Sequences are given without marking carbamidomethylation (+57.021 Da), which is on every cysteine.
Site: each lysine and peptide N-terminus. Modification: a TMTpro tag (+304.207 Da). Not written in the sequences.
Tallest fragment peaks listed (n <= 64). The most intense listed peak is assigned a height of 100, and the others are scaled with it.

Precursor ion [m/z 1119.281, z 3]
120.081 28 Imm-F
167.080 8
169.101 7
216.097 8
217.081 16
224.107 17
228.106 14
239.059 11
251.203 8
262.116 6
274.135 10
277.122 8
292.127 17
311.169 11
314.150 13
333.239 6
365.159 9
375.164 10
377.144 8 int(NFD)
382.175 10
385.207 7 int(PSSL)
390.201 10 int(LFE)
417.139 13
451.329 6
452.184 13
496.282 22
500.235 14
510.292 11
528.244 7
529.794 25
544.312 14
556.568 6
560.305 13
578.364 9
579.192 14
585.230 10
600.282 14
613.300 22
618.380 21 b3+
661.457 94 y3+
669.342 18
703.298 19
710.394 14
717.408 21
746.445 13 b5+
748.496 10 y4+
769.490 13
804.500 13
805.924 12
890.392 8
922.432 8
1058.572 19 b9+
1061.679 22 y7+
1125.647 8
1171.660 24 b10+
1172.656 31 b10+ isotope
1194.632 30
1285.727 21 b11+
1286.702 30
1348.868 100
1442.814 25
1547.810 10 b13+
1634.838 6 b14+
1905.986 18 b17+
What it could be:
#1 LEAAGGPSALNFDSPSSLFESLISPIK	fairly high
PTMs: only the fixed ones; Calculated monoisotopic mass: 3354.8208 Da; Bond coverage: 11 of 26; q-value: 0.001; Organism: Homo sapiens; Neutral mass: 3354.821 Da; Order not fixed by the main ion series: L1-A3, A4-G5, G6-A9, F12-D13, P15-S17, L18-E20, S21-I23, P25-K27

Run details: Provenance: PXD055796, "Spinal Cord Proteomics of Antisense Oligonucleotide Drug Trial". This one is from Homo sapiens. Sample conditions: run type: fraction series; material: spinal cord tissue; extract: high-pH reversed-phase peptide fraction; fraction: 24. Cleavage enzyme: trypsin. For these measurements the instrument was Orbitrap Astral and fragmentation was done by HCD.